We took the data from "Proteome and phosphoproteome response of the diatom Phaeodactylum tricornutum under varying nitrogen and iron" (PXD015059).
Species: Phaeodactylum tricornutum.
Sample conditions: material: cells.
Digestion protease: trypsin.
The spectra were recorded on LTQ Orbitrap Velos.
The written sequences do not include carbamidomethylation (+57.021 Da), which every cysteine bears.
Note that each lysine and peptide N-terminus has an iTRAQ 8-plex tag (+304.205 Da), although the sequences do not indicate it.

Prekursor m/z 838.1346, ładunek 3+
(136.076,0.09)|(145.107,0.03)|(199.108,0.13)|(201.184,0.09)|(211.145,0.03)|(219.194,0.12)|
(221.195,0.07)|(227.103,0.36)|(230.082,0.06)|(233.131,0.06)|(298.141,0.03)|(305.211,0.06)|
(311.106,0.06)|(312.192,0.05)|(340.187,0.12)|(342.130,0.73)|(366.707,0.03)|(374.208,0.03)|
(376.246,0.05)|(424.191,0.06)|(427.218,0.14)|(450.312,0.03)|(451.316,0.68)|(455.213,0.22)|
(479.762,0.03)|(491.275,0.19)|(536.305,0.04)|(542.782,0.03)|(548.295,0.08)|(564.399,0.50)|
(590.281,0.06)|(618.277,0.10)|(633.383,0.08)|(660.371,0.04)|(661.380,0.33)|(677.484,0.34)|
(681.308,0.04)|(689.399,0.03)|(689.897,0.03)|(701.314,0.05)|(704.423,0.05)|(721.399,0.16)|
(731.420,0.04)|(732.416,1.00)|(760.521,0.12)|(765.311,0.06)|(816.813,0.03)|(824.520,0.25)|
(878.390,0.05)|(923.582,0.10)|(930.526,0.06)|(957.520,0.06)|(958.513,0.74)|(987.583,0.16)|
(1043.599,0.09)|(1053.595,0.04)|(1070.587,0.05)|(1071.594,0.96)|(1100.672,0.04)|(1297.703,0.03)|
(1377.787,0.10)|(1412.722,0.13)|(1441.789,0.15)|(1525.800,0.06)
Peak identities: 451.32 -> y(1) +K, 564.40 -> y(2) +I, 677.48 -> y(3) +L, 824.52 -> y(4) +M[Oxidation], 987.58 -> y(5) +Y, 1100.67 -> y(6) +L, 1441.79 -> y(9) +PED, 721.40 -> y(9) 2+, 376.25 -> b(1) +A, 491.28 -> b(2) +N[Deamidated], 548.30 -> b(3) +G, 661.38 -> b(4) +L, 732.42 -> b(5) +A, 958.51 -> b(7) +PE, 1071.59 -> b(8) +I, 1412.72 -> b(11) +PED, 1525.80 -> b(12) +L, 760.52 -> y(4)-CH4SO, 923.58 -> y(5)-CH4SO, 1377.79 -> y(9)-CH4SO, 689.40 -> y(9)-CH4SO 2+, 1053.60 -> b(8)-H2O, 633.38 -> a(4), 704.42 -> a(5), 1043.60 -> a(8), 199.11 -> internal PE-CO, 211.15 -> internal IP, 227.10 -> internal PE, 298.14 -> internal APE, 311.11 -> internal YM[Oxidation], 340.19 -> internal PEI, 342.13 -> internal PED, 374.21 -> internal M[Oxidation]LI, 424.19 -> internal LYM[Oxidation], 455.21 -> internal IPED, 618.28 -> internal PEDLY, 681.31 -> internal PEIPED, 765.31 -> internal PEDLYM[Oxidation], 136.08 -> imm Y, 305.21 -> intact tag, 689.90 -> y(9)-CH4SO 2+ iso1
Proposed peptide: AN[Deamidated]GLAPEIPEDLYM[Oxidation]LIK
Confidence: 0.99
Runners-up: none close
PTMs: deamidation on N2 and oxidation on M14; Bonds covered: 13 of 16; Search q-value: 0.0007; Source protein: Small ribosomal subunit protein uS15 N-terminal domain-containing protein (PTTT1_LOCUS1307, A0A8J9SX59); Location: 77-93; Observed mass: 2511.382 Da